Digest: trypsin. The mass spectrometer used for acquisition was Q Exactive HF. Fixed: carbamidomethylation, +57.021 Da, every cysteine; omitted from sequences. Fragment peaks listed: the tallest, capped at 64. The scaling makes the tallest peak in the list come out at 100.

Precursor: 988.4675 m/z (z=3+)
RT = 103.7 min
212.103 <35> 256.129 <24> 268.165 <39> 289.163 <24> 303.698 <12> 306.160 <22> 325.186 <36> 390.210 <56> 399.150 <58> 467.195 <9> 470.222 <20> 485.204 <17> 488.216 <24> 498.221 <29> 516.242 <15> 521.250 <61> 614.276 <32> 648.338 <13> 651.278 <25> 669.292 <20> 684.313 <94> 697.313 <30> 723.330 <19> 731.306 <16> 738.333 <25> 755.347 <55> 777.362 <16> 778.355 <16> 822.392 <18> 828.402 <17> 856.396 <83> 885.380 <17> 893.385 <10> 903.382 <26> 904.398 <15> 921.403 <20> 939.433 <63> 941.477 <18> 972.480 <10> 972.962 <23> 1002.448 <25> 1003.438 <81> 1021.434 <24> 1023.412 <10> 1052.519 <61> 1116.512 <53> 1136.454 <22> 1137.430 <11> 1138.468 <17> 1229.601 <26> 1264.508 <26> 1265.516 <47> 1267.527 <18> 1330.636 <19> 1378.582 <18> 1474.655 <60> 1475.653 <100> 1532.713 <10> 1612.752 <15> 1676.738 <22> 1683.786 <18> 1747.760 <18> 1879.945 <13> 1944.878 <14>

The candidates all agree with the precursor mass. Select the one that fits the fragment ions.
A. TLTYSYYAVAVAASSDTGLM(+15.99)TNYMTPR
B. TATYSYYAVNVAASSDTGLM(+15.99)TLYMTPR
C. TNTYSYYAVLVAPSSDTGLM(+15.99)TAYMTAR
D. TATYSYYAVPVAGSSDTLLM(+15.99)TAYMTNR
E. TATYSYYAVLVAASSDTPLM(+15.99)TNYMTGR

D, that is, TATYSYYAVPVAGSSDTLLM(+15.99)TAYMTNR.

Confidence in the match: 0.99
Peak annotations: [(256.13, "b3-H2O"), (268.17, "int. AVP"), (289.16, "y2"), (325.19, "int. PVAG"), (390.21, "y3"), (467.20, "int. TAYM"), (485.20, "int. SYYA"), (521.25, "y4"), (669.29, "b6-H2O"), (684.31, "y5"), (723.33, "y12^2"), (738.33, "y6-NH3"), (755.35, "y6"), (856.40, "y7"), (903.38, "b8-H2O"), (921.40, "b8"), (939.43, "y8-CH4SO"), (972.48, "y18^2"), (1002.45, "b9-H2O"), (1003.44, "y8"), (1052.52, "y9-CH4SO"), (1116.51, "y9"), (1229.60, "y10"), (1330.64, "y11"), (1532.71, "y13"), (1612.75, "y15-CH4SO"), (1676.74, "y15")]